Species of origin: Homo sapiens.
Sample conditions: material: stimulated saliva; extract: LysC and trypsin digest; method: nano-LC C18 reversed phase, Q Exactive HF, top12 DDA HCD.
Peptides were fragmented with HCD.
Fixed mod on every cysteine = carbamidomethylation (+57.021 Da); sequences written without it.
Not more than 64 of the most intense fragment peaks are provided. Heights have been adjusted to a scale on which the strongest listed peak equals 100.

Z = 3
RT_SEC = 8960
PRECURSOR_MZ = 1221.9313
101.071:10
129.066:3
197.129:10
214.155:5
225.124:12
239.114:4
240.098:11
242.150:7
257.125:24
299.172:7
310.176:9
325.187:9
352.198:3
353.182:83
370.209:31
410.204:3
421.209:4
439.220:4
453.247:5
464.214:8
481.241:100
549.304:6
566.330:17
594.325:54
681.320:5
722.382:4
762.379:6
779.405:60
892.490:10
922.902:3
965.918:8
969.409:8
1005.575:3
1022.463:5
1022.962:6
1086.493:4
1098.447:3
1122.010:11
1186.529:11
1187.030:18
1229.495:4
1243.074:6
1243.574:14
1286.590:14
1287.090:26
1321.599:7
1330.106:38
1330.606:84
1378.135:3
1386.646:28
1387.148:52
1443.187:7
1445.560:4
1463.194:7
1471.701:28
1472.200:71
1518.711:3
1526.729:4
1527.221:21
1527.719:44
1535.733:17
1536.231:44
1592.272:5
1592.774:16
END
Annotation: y2 = 310.176, y3 = 439.220, y5 = 681.320, y7 = 969.409, y8 = 1098.447, y9 = 1229.495, y11 = 1445.560, y15^2 = 965.918, y16^2 = 1022.463, y17^2 = 1086.493, y18^2 = 1122.010, y19^2 = 1186.529, y20^2 = 1243.074, y21^2 = 1286.590, y22^2 = 1330.106, y23^2 = 1386.646, y24^2 = 1443.187, y25^2 = 1471.701, y26^2 = 1535.733, y27^2 = 1592.272, b2 = 225.124, b3 = 353.182, b4 = 481.241, b5 = 594.325, b6 = 722.382, b7 = 779.405, b8 = 892.490, b9 = 1005.575, y3-18 = 421.209, y22-17^2 = 1321.599, y23-17^2 = 1378.135, y25-17^2 = 1463.194, y26-18^2 = 1526.729, y26-17^2 = 1527.221, b4-17 = 464.214, b7-17 = 762.379, a2 = 197.129, a3 = 325.187, a4 = 453.247, a5 = 566.330, LQ-28 internal = 214.155, LQ internal = 242.150, QQ internal = 257.125, IQG internal = 299.172, LQQ internal = 370.209, Q immonium = 101.071, y16^2+i = 1022.962, y19^2+i = 1187.030, y20^2+i = 1243.574, y21^2+i = 1287.090, y22^2+i = 1330.606, y23^2+i = 1387.148, y25^2+i = 1472.200, y26-17^2+i = 1527.719, y26^2+i = 1536.231, y27^2+i = 1592.774
First choice: [Gln->pyro-Glu]-QLQQIQGLISSIEAQLSELRSEMECQNQEYK (99%)
Elemental formula: C154H251N43O56S2; Monoisotopic mass: 3662.7556 Da; Mass error: +4.5 ppm; Organism: Homo sapiens; Precursor neutral mass: 3662.772 Da